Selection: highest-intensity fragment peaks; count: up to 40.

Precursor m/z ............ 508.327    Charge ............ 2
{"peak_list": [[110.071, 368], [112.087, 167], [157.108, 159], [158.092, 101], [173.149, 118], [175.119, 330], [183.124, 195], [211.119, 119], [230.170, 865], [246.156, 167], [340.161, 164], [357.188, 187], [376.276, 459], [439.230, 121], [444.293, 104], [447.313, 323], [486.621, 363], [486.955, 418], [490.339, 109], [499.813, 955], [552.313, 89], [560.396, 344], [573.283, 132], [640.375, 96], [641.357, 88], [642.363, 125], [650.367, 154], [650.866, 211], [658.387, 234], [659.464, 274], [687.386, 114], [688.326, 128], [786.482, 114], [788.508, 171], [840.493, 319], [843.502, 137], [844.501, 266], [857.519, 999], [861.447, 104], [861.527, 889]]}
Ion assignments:
m/z 376.276: y1 +K[TMT6plex]
m/z 447.313: y2 +A
m/z 560.396: y3 +L
m/z 659.464: y4 +V
m/z 788.508: y5 +E
m/z 357.188: b3 +RAE
m/z 640.375: b6 +VLA
m/z 211.119: b2-17
m/z 340.161: b3-17
m/z 439.230: b4-17
m/z 552.313: b5-17
m/z 499.813: parent-17(2+)
m/z 112.087: immonium R-17
m/z 230.170: tag ion
Best candidate: RAEVLAK[TMT6plex] 0.99
Mods: a TMT 6/10/11-plex tag on K7 | Monoisotopic mass: 1014.6389 Da | Intensity explained: 40% | Observed mass: 1014.639 Da

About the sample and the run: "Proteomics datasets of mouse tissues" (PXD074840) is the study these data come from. Material from Mus musculus was analysed. Recorded for this sample: strain: C57BL/6N; sex: male and female mixed in TMT set. Proteins were proteolysed with trypsin. Measured on Orbitrap Exploris 240 (HCD).